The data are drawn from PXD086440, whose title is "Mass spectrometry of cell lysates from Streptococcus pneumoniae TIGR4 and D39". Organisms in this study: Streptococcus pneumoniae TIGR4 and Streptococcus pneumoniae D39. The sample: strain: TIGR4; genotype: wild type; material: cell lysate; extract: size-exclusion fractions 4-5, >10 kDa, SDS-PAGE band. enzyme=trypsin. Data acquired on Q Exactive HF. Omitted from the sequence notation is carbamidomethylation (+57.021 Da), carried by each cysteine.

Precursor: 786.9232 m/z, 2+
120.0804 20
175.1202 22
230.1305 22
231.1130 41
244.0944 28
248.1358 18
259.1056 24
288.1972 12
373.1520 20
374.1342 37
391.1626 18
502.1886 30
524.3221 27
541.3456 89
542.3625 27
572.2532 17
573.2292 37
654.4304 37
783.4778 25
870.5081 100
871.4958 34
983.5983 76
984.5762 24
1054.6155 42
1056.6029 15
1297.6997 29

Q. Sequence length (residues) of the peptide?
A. 14 residues.

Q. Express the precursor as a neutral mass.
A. 1571.832 Da, obtained as 2 × (m/z − 1.00728).

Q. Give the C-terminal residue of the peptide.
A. Residue: arginine (R).

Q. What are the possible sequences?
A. QFDQAISEIPGVLR - 99%

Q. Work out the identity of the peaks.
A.
120.0804 Imm-F
175.1202 y1
244.0944 internal DQ
248.1358 a2
259.1056 b2-NH3
373.1520 b3-H2O
374.1342 b3-NH3
391.1626 b3
502.1886 b4-NH3
524.3221 y5-NH3
541.3456 y5
572.2532 b5-H2O
573.2292 b5-NH3
654.4304 y6
783.4778 y7
870.5081 y8
983.5983 y9
1054.6155 y10
1297.6997 y12